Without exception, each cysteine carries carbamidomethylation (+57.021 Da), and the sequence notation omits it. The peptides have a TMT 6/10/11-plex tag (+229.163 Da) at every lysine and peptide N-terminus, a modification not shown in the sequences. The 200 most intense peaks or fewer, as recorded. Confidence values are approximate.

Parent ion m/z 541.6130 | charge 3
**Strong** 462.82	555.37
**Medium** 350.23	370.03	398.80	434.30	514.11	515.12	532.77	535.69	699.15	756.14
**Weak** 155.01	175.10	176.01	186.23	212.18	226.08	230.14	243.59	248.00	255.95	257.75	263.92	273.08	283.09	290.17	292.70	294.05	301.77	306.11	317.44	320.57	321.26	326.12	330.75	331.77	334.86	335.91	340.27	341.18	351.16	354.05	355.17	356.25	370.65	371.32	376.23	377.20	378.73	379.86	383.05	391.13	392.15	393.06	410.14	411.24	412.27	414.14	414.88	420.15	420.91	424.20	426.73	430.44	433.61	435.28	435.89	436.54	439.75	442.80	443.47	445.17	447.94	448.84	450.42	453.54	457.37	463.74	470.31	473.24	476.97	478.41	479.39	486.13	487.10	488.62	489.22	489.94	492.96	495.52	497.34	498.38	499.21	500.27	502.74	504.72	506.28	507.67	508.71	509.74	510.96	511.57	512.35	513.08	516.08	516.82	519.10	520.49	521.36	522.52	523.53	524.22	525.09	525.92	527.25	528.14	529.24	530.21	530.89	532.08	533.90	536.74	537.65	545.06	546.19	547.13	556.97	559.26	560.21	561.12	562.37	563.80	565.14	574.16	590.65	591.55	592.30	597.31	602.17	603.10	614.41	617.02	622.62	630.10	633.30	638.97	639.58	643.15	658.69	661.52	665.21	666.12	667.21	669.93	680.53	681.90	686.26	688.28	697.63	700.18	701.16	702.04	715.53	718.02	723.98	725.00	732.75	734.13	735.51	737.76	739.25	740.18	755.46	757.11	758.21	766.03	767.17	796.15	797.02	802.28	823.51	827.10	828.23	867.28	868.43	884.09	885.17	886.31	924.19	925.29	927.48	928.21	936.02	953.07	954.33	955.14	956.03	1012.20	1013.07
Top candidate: FHPGAGAGPGPGTDR
Confidence in the match: secure, 99%
PTMs: only the fixed ones
Formula: C68[13C]4H108N21[15N]O21
Theoretical neutral mass: 1621.8164 Da
Bond coverage: 7 of 14
Peak identities:
| m/z | ion |
|---|---|
| 350.23 | y7^2 |
| 378.73 | y8^2 |
| 398.80 | b6^2 |
| 434.30 | b7^2 |
| 462.82 | b8^2 |
| 514.11 | b2 |
| 515.12 | b2 13C |
| 535.69 | precursor-H2O^3 |
| 545.06 | y5 |
| 546.19 | y13-H2O^2 |
| 555.37 | y13^2 |
| 602.17 | y6 |
| 603.10 | y6 13C |
| 699.15 | y7 |
| 700.18 | y7 13C |
| 725.00 | b14^2 |
| 756.14 | y8 |
| 757.11 | y8 13C |
| 827.10 | y9 |
| 828.23 | y9 13C |
| 867.28 | b7 |
| 868.43 | b7 13C |
| 924.19 | b8 |

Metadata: In terms of species, the sample is from Mus musculus. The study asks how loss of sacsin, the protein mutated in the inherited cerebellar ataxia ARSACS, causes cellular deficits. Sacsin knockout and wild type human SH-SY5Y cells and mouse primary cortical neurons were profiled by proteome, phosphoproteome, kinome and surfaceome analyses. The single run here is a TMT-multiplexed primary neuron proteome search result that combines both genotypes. enzyme=trypsin. Fragmentation was done with CID. Fragment tolerance: 0.5 m/z.